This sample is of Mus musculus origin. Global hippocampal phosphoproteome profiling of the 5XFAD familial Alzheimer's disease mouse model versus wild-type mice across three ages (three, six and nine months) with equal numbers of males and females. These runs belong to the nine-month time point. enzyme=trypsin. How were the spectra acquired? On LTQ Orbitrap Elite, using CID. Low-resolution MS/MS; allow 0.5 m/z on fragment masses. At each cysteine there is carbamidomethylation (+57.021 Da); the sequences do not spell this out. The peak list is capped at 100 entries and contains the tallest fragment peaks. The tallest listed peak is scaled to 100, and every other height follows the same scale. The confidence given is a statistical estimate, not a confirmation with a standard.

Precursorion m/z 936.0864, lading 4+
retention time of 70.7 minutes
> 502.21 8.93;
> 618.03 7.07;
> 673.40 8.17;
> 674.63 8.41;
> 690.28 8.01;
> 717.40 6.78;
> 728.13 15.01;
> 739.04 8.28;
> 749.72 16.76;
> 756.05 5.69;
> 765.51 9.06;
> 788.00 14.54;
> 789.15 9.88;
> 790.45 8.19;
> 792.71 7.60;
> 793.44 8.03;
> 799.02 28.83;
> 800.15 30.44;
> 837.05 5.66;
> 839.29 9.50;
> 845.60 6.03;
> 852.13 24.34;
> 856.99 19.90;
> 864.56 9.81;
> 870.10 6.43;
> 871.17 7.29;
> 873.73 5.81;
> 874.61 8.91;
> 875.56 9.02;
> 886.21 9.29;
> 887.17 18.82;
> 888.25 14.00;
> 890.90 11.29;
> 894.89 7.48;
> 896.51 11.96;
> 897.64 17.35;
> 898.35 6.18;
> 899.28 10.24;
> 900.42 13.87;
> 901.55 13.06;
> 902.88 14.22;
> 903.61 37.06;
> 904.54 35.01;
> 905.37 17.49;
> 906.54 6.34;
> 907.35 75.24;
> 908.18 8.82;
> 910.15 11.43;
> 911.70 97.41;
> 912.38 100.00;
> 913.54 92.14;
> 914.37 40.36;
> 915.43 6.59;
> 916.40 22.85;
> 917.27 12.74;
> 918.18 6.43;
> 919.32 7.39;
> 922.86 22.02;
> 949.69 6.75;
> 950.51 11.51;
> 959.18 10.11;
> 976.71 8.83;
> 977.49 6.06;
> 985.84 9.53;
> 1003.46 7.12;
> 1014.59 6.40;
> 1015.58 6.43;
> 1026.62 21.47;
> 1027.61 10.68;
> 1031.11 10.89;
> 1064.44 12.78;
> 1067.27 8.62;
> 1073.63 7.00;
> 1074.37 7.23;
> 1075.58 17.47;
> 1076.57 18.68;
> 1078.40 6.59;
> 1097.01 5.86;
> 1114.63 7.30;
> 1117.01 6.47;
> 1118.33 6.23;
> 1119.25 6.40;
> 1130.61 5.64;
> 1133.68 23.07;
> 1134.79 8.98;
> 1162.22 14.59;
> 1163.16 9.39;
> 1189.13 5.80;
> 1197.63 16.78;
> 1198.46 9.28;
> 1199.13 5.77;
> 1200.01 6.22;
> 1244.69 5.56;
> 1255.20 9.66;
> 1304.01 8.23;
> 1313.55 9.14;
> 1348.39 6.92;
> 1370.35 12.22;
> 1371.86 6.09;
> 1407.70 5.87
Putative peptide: FSEM[Oxidation]MDHMGGDEDVDLPEVDGADDDSQDS[Phospho]DDEK (35%) or FSEMM[Oxidation]DHMGGDEDVDLPEVDGADDDSQDS[Phospho]DDEK (35%) or FSEMMDHM[Oxidation]GGDEDVDLPEVDGADDDSQDS[Phospho]DDEK (30%)
Source protein: Prostaglandin E synthase 3 (Ptges3, Q9R0Q7); Neutral mass: 3740.316 Da
Peak labels for the leading candidate: 673.40 [y(5)]; 916.40 [y(7)]; 1003.46 [y(8)]; 1118.33 [y(9)]; 1348.39 [y(11)]; 959.18 [y(17)++]; 1015.58 [y(18)++]; 1244.69 [y(22)++]; 749.72 [b(13)++]; 856.99 [b(15)++]; 1026.62 [b(18)++]; 1133.68 [b(20)++]; 1162.22 [b(21)++]; 1197.63 [b(22)++]; 1255.20 [b(23)++]; 1370.35 [b(25)++]; 690.28 [y(6)-H3PO4]; 898.35 [y(7)-H2O]; 899.28 [y(7)-NH3]; 911.70 [precursor-H3PO4++++]; 917.27 [y(7) M+1]